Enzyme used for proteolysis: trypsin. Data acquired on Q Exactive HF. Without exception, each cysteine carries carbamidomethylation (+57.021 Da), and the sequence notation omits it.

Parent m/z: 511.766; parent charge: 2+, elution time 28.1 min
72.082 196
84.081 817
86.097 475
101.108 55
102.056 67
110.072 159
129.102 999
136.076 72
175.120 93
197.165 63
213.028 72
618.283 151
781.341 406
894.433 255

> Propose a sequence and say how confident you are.
KLYWCPR
P(correct): 0.99

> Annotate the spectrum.
84.081 [K-NH3 immonium], 86.097 [L/I immonium], 101.108 [a1+], 136.076 [Y immonium], 175.120 [y1+], 618.283 [y4+], 781.341 [y5+], 894.433 [y6+]

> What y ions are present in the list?
y1, y4, y5 and y6.